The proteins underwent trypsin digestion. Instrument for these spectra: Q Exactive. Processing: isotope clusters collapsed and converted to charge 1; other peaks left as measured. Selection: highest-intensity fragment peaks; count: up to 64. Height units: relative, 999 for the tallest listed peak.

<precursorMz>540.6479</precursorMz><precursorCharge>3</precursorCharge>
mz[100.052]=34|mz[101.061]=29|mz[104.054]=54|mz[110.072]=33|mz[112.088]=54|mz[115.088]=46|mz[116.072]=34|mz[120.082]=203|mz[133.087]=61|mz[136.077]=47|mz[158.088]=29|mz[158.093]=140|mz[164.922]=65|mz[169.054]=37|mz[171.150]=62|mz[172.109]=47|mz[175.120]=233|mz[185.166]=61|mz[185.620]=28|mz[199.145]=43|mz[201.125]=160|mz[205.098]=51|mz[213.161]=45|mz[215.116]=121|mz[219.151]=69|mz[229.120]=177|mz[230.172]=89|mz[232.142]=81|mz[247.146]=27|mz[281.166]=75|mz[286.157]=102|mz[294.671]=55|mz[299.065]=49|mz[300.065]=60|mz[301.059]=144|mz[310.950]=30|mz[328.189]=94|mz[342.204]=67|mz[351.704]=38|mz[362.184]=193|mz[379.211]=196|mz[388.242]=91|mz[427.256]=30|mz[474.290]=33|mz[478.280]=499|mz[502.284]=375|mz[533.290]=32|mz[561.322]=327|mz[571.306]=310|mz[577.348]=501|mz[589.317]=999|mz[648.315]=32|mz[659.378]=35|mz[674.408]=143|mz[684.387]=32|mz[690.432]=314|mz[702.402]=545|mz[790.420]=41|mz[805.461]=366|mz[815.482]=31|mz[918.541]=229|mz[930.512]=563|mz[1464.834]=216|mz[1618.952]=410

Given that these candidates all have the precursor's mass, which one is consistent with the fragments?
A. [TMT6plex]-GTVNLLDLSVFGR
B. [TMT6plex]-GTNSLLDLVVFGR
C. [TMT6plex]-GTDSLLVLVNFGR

B: [TMT6plex]-GTNSLLDLVVFGR. Matching the b and y ions to the spectrum gives 5 for A, 14 for B and 4 for C.

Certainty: very high, 99%
Matched peaks: 112.088 = immonium R-NH3, 120.082 = immonium F, 158.093 = y1-NH3, 171.150 = int. VV-CO, 175.120 = y1, 185.166 = int. LV-CO, 199.145 = int. VV, 201.125 = int. SL, 205.098 = int. FG, 213.161 = int. LV, 215.116 = y2-NH3, 219.151 = int. VF-CO, 229.120 = int. LD, 230.172 = tag ion, 232.142 = y2, 247.146 = int. VF, 328.189 = int. DLV, 342.204 = int. LLD, 362.184 = y3-NH3, 379.211 = y3, 388.242 = b2, 427.256 = int. DLVV, 474.290 = a3, 478.280 = y4, 502.284 = b3, 561.322 = a4, 571.306 = b4-H2O, 577.348 = y5, 589.317 = b4, 674.408 = a5, 684.387 = b5-H2O, 690.432 = y6, 702.402 = b5, 805.461 = y7, 815.482 = b6, 918.541 = y8, 930.512 = b7